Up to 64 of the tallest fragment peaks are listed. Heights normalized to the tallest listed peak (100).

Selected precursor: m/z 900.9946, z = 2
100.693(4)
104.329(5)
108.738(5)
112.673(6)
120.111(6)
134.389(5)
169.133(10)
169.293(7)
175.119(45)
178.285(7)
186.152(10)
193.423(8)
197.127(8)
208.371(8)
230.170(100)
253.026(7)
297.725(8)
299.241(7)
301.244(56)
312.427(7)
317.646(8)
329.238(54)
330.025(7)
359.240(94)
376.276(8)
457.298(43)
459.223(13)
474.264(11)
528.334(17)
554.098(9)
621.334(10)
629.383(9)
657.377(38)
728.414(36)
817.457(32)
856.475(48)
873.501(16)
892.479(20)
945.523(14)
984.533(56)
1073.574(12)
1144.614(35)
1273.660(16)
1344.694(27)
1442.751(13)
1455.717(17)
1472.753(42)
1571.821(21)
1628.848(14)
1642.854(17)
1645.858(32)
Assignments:
  169.133 int. PV-CO
  175.119 y1
  197.127 int. PV
  230.170 cleaved tag
  301.244 a1
  329.238 b1
  359.240 y3
  457.298 b2
  459.223 int. PVFD
  474.264 y4
  528.334 b3
  621.334 y5
  629.383 a4
  657.377 b4
  728.414 b5
  817.457 y7
  856.475 b6
  892.479 prec-NH3^2
  945.523 y8
  984.533 b7
  1073.574 y9
  1144.614 y10
  1273.660 y11
  1344.694 y12
  1442.751 b11
  1455.717 y13-NH3
  1472.753 y13
Suggested sequence: (+229.16)-VQAEAQQPVFDALR (confidence 99%)
Theoretical neutral mass: 1799.9733 Da
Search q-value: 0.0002
Organism: Canis lupus
Measured neutral mass: 1799.975 Da
Residues whose order the peaks leave open: P8-V9, A12-L13

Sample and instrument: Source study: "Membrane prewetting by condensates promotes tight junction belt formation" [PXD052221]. Sample origin: Canis lupus familiaris. The sample: strain: MDCK-II. The proteins had been digested by trypsin. Measurements were performed with Orbitrap Fusion Lumos as the instrument.